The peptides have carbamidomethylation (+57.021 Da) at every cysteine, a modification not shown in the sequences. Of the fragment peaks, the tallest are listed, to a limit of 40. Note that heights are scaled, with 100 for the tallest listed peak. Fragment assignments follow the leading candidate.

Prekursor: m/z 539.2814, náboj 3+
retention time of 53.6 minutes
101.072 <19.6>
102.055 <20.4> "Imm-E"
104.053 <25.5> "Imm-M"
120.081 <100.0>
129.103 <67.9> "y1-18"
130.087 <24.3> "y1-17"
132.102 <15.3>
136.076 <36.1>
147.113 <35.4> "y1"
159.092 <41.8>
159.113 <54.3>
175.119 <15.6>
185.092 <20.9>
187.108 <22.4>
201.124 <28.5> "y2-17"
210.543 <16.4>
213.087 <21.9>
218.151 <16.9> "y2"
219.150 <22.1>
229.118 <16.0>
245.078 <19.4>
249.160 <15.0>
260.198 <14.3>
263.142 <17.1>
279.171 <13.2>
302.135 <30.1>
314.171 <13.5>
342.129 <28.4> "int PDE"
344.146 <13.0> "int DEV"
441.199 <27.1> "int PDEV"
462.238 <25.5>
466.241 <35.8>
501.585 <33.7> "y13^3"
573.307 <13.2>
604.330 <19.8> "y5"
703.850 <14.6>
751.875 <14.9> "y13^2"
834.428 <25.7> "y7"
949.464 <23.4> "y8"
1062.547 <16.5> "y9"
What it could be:
  IPDEVIDMVKEEAK: 0.99
Formula: C70H118N16O25S | Calculated mass: 1614.8175 Da | Precursor error: +3.0 ppm | Explained intensity: 41% | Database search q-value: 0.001 | Measured neutral mass: 1614.822 Da

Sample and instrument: Taxon: Actinia fragacea. Conditions of this sample: extract: SDT buffer protein extract, trypsin digest. Proteolysis was carried out with trypsin. Instrument: Q Exactive HF; fragmentation: HCD.